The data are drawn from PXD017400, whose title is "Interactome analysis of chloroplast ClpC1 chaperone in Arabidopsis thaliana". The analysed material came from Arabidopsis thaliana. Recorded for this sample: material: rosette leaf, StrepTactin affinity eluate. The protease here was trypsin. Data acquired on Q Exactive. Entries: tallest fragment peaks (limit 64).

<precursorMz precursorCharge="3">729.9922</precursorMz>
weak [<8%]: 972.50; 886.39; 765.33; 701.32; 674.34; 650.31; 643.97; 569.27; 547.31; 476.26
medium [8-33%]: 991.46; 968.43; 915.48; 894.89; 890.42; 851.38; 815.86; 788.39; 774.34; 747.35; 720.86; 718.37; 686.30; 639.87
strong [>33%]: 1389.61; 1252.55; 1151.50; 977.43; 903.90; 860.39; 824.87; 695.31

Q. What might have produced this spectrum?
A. AYFSATSAHTC[Carbamidomethyl]TGDGNAMVAR
P(correct): 0.99

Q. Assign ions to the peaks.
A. 977.43 is y19(2+), 1252.55 is y12, 903.90 is y18(2+), 1151.50 is y11, 860.39 is y17(2+), 824.87 is y16(2+), 695.31 is y13(2+), 1389.61 is y13, 968.43 is y19-18(2+), 894.89 is y18-18(2+), 718.37 is y7, 991.46 is y10, 890.42 is y9, 774.34 is y15(2+), 851.38 is y17-18(2+), 686.30 is y13-18(2+), 815.86 is y16-18(2+), 547.31 is y5, 765.33 is y15-18(2+)